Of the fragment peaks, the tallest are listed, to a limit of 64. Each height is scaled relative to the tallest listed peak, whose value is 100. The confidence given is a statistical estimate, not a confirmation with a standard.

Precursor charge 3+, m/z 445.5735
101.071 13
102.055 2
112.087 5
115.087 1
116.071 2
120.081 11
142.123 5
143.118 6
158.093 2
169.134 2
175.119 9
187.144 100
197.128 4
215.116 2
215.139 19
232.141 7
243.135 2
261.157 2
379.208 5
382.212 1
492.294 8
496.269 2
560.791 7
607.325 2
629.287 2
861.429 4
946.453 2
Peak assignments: 175.12 = y1; 232.14 = y2; 379.21 = y3; 492.29 = y4; 607.33 = y5; 382.21 = y6^2; 496.27 = y8^2; 560.79 = y9^2; 215.14 = b2; 158.09 = y1-17; 215.12 = y2-17; 861.43 = y7-17; 197.13 = b2-18; 187.14 = a2; 243.14 = int(LE); 102.06 = E immonium; 112.09 = R-17 immonium; 120.08 = F immonium
Proposed sequence: TLELDRDLFGR (0.99)
Monoisotopic mass: 1333.6990 Da | Precursor error: -0.3 ppm | Order not shown by the fragments: T1-L2, L4-D5

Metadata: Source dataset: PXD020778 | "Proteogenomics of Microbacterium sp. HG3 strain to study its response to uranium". Derived from Microbacterium sp. Conditions of this sample: strain: HG3. Peptides were generated by digestion with trypsin. The instrument in this experiment was Q Exactive HF.